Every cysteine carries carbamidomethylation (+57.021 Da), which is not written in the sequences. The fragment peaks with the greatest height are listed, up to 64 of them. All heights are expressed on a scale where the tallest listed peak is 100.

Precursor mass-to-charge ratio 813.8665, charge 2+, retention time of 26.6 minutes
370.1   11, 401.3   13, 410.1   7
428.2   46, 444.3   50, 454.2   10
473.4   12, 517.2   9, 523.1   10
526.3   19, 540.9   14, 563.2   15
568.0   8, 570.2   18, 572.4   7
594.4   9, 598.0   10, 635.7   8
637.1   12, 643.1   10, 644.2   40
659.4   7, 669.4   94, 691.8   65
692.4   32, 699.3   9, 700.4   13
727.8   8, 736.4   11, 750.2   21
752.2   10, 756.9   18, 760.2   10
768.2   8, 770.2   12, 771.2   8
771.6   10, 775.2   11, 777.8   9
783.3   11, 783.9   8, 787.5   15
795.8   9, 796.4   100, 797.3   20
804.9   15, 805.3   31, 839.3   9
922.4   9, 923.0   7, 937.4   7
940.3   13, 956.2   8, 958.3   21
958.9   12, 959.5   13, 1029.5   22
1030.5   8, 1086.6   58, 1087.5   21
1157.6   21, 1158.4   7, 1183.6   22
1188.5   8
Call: EDPQAGGDSTPQPTAR (confidence 0.99)
Modifications: none
Chemical formula: C65H103N21O28
Explained intensity: 40%
Cleavages seen: 8 of 15
Protein match: non-specific serine/threonine protein kinase (AB1Y20_001499, A0AB34K9Q5)
Residues: 723-738
Measured neutral mass: 1625.718 Da
Identified fragments:
370.1   11 (?), 401.3   13 (?), 410.1   7 (?)
428.2   46 (?), 444.3   50 (y4+), 454.2   10 (?)
473.4   12 (?), 517.2   9 (?), 523.1   10 (?)
526.3   19 (?), 540.9   14 (?), 563.2   15 (?)
568.0   8 (?), 570.2   18 (?), 572.4   7 (y5+)
594.4   9 (?), 598.0   10 (?), 635.7   8 (?)
637.1   12 (?), 643.1   10 (?), 644.2   40 (?)
659.4   7 (?), 669.4   94 (y6+), 691.8   65 (y14++)
692.4   32 (?), 699.3   9 (?), 700.4   13 (?)
727.8   8 (?), 736.4   11 (?), 750.2   21 (?)
752.2   10 (b8-H2O+), 756.9   18 (?), 760.2   10 (?)
768.2   8 (?), 770.2   12 (b8+), 771.2   8 (?)
771.6   10 (?), 775.2   11 (?), 777.8   9 (?)
783.3   11 (?), 783.9   8 (?), 787.5   15 (?)
795.8   9 (?), 796.4   100 (?), 797.3   20 (?)
804.9   15 (?), 805.3   31 (p-H2O++), 839.3   9 (b9-H2O+)
922.4   9 (?), 923.0   7 (?), 937.4   7 (?)
940.3   13 (b10-H2O+), 956.2   8 (?), 958.3   21 (b10+)
958.9   12 (?), 959.5   13 (?), 1029.5   22 (y10+)
1030.5   8 (y10+ 13C), 1086.6   58 (y11+), 1087.5   21 (y11+ 13C)
1157.6   21 (y12+), 1158.4   7 (y12+ 13C), 1183.6   22 (b12+)
1188.5   8 (?)

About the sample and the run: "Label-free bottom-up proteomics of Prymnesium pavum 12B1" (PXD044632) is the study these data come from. In terms of species, the sample is from Prymnesium parvum. Protease: trypsin. Fragment spectra were generated by CID and measured on Orbitrap Fusion. Low-resolution MS/MS; allow 0.5 m/z on fragment masses.